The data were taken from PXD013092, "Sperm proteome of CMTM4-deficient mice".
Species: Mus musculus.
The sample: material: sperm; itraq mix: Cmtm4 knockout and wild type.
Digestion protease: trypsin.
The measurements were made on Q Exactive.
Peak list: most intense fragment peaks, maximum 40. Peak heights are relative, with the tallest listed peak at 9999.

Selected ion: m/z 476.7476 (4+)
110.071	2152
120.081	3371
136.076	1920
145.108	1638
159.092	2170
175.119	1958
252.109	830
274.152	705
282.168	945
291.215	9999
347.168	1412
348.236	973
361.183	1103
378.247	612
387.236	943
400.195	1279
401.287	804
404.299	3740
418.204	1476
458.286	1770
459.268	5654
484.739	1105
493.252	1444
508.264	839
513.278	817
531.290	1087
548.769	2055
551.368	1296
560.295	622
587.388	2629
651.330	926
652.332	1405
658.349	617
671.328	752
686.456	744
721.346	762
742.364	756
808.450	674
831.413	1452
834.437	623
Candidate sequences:
1. [iTRAQ4plex]-EGSIWNHQPC[Carbamidomethyl]FLK[iTRAQ4plex] - 0.99
PTMs: an iTRAQ 4-plex tag on the N-terminus, carbamidomethylation on C10 and an iTRAQ 4-plex tag on K13
Elemental formula: C81[13C]6H130N22[15N]2O22S
Mass error: -2.2 ppm
Share of listed intensity explained: 54%
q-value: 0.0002
Protein match: Vesicular integral-membrane protein VIP36 (Lman2, Q9DBH5)
Location: 100-112
Precursor neutral mass: 1902.961 Da
Fragment ions:
110.071,immonium H
120.081,immonium F
145.108,intact tag
159.092,immonium W
252.109,internal NH
274.152,b1
291.215,y1
400.195,b3-H2O
404.299,y2
418.204,b3
484.739,b7^2
513.278,b4-H2O
531.290,b4
548.769,b8^2
551.368,y3
808.450,y5
831.413,b6